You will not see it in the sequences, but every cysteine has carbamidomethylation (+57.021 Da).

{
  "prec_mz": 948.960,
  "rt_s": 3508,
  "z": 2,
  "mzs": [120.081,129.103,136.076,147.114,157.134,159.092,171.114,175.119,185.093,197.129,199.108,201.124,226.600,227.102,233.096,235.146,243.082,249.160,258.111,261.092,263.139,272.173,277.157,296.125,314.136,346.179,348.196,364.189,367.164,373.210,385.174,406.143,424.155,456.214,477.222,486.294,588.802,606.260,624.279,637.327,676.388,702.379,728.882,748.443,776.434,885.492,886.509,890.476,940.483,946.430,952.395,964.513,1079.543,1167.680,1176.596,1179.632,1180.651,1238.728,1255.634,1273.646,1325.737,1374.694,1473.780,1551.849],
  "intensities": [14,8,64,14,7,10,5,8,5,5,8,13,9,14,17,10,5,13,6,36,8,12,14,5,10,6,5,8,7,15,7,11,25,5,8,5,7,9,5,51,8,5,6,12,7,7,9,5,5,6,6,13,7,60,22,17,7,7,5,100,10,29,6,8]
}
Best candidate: EMYVTPPDTDIYSIPR (firm, 99%)
Intensity explained: 64%
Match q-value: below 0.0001
Neutral mass: 1895.905 Da
Peaks accounted for: 136.08 = Imm-Y | 171.11 = int(TP-CO) | 175.12 = y_1 | 199.11 = int(TP) | 201.12 = int(VT) | 233.10 = a_2 | 235.15 = int(YV-CO) | 243.08 = b_2-H2O | 249.16 = int(IY-CO) | 261.09 = b_2 | 263.14 = int(YV) | 272.17 = y_2 | 277.16 = int(IY) | 296.13 = int(PDT-H2O) | 314.14 = int(PDT) | 346.18 = int(YVT-H2O) | 364.19 = int(YVT) | 406.14 = b_3-H2O | 424.16 = b_3 | 588.80 = y_10²⁺ | 606.26 = b_5-H2O | 624.28 = b_5 | 637.33 = y_11²⁺ | 728.88 = y_13-NH3²⁺ | 748.44 = y_6 | 964.51 = y_8 | 1079.54 = y_9 | 1176.60 = y_10 | 1255.63 = y_11-H2O | 1273.65 = y_11 | 1374.69 = y_12 | 1473.78 = y_13

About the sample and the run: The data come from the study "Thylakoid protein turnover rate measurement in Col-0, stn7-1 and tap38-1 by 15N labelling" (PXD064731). Source species: Arabidopsis thaliana. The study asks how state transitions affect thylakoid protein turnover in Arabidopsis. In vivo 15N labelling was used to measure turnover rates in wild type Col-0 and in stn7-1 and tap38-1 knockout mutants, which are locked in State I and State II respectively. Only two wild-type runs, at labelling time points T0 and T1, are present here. The sample: strain: Col-0; genotype: wild type; treatment: 15N metabolic labelling. Digestion protease: trypsin. Setup: Orbitrap Exploris 240, HCD.